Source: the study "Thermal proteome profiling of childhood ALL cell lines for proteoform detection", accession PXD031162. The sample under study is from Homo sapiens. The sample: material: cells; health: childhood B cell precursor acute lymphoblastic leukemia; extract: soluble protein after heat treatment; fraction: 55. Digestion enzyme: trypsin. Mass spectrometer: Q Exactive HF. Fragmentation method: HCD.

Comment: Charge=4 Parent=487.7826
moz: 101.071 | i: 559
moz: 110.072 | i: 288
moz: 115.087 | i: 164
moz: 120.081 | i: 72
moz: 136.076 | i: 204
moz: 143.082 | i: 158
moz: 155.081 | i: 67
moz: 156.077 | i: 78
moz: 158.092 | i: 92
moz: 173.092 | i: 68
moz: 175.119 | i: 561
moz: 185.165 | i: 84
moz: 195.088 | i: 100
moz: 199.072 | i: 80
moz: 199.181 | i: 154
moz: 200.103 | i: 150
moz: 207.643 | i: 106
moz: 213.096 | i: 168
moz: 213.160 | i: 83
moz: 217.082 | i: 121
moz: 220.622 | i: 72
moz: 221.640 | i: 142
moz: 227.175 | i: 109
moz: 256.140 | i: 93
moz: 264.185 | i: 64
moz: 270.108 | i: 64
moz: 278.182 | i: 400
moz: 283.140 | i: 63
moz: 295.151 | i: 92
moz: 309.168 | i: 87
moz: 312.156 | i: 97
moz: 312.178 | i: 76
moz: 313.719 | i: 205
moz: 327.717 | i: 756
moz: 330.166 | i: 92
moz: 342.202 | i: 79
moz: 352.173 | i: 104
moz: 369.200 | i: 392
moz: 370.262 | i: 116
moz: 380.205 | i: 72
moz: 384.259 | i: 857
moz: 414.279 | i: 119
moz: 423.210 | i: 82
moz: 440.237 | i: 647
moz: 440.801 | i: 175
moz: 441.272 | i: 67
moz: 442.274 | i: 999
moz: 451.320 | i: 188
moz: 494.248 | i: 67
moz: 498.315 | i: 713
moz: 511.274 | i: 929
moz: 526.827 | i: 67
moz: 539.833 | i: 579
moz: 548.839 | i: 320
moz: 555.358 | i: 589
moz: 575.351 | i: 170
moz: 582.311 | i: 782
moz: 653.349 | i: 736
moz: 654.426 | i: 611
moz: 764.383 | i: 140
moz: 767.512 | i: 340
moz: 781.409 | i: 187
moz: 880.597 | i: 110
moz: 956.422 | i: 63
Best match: [TMTpro]-HLVLLDTAQAAAAGHR 0.99
Molecular formula: C79[13C]7H143N25[15N]2O24; Monoisotopic mass: 1947.0975 Da; Explained intensity: 90%; Bonds covered: 15 of 15; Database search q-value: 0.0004; Protein match: Lysosomal alpha-mannosidase (MAN2B1, O00754); Residues: 842-857; Precursor neutral mass: 1947.101 Da; Order not shown by the fragments: none
Peak assignments:
442.274  b1
511.274  y5
384.259  b4^2
582.311  y6
327.717  b3^2
653.349  y7
498.315  b6^2
440.237  y4
654.426  b3
555.358  b2
539.833  b7-H2O^2
175.119  y1
101.071  Q immonium
278.182  b2^2
369.200  y3
767.512  b4
548.839  b7^2
110.072  H immonium
781.409  y8
440.801  b5^2
575.351  b8-H2O^2
115.087  int. AA-CO
143.082  int. AA
199.181  int. LL-CO
200.103  int. AQ
221.640  b1^2
764.383  y8-NH3
217.082  int. DT
414.279  a1
880.597  b5
227.175  int. LL
352.173  y3-NH3
195.088  int. GH
312.156  int. LDT-H2O
256.140  y5^2
295.151  y2-NH3
158.092  y1-NH3
330.166  int. LDT
185.165  int. LV-CO
213.160  int. LV
423.210  y4-NH3
199.072  int. DT-H2O
342.202  int. LLD
312.178  y2
220.622  y4^2
173.092  int. TA
155.081  int. TA-H2O
494.248  y5-NH3
441.272  int. VLLD